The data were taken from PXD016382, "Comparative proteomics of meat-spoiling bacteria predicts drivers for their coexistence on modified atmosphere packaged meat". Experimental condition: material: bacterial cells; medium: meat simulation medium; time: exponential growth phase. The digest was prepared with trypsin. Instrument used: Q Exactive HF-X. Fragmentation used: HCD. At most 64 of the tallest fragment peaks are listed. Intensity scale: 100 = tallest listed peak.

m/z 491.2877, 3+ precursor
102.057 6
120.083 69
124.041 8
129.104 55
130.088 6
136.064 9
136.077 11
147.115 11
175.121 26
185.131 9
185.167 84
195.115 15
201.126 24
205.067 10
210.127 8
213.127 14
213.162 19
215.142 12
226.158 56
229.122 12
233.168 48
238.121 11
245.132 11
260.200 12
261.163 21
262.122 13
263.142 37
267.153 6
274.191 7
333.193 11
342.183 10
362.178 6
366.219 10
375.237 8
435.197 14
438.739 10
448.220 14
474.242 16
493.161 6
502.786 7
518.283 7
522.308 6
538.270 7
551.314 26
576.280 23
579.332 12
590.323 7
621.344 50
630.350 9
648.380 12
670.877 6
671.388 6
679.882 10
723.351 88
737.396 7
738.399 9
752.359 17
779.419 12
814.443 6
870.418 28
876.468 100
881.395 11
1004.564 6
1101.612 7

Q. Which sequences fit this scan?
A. IVGTPKPLQFTDR
Estimated confidence: 0.99
Next best: none

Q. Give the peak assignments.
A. {"120.083": "imm. F", "175.121": "y1", "185.167": "a2", "213.162": "b2", "438.739": "y7^2", "502.786": "y8^2", "538.270": "y4", "551.314": "y9^2", "621.344": "y11-H2O^2", "630.350": "y11^2", "670.877": "y12-H2O^2", "679.882": "y12^2", "779.419": "y6", "876.468": "y7", "1004.564": "y8", "1101.612": "y9"}

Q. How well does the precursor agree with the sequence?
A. Referenced to the computed m/z of 491.2804, the error is +14.8 ppm.

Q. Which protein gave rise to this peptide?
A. Citrate lyase alpha chain (C122C_1672, A0ABP2B9P1, Leuconostoc gasicomitatum), residues 479 to 491 (other genes whose proteins hold it: 1).

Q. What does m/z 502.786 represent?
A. The signal at m/z 502.786 corresponds to y8^2, namely the last 8 residues (KPLQFTDR), charge 2+.

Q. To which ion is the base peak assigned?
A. mz=876.468; ion=y7; description=the last 7 residues (PLQFTDR), charge 1+